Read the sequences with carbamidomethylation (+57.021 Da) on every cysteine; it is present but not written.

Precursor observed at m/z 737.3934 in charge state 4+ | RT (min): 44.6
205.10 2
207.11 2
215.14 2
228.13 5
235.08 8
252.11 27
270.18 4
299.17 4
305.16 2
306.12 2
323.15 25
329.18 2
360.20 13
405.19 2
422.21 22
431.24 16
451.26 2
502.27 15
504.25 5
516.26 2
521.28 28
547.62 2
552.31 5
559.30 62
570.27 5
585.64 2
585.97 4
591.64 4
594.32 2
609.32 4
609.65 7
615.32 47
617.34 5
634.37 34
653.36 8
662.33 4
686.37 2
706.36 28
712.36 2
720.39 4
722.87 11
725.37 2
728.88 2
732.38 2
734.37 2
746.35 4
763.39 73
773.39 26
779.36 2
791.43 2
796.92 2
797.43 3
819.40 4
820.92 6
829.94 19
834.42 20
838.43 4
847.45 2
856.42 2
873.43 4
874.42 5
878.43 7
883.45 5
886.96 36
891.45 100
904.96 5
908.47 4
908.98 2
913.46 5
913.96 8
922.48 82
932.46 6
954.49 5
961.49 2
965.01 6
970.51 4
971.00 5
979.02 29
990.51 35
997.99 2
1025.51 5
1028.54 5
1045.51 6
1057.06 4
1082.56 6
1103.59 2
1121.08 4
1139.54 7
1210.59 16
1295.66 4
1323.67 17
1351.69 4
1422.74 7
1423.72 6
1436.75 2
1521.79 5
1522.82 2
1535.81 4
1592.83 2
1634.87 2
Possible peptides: {"NHAVVLPDANREQTINALVGAGFGAAGQR": "moderate", "NHAVVLPDANREQTLNALVGAGFGAAGQR": "very weak"}
Peak identities (first sequence): 891.45 y10, 922.48 b17++, 763.39 y8, 559.30 y6, 615.32 b17+++, 886.96 b16++, 990.51 y11, 634.37 b6, 979.02 b18++, 706.36 y7, 521.28 b5, 252.11 b2, 773.39 b14++, 323.15 b3, 422.21 b4, 834.42 y9, 829.94 b15++, 431.24 y4, 502.27 y5, 360.20 y3, 722.87 b13++, 913.96 b17-NH3++, 235.08 b2-NH3, 820.92 b15-H2O++, 874.42 y10-NH3, 228.13 int. IN, 504.25 b5-NH3, 970.51 b18-NH3++, 591.64 b16+++, 299.17 int. INA, 1057.06 b20++, 270.18 int. AVV, 746.35 y8-NH3, 306.12 b3-NH3, 1103.59 y12, 329.18 int. TIN, 205.10 int. GF, 594.32 b11++, 215.14 int. TI, 405.19 b4-NH3

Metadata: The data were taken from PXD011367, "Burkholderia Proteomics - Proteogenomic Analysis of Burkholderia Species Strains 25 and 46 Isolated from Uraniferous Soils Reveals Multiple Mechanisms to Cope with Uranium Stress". Sample organism: Burkholderia sp. H5.7(2011). The sample: strain: SRS-46; genome: SAMN08567954; material: cells; treatment: untreated (no uranium); dose: 0 µM uranium; time: 1 day; medium: 4 M medium with 0.04% yeast extract. Digestion of the proteins employed trypsin. The peptides were measured on Q Exactive.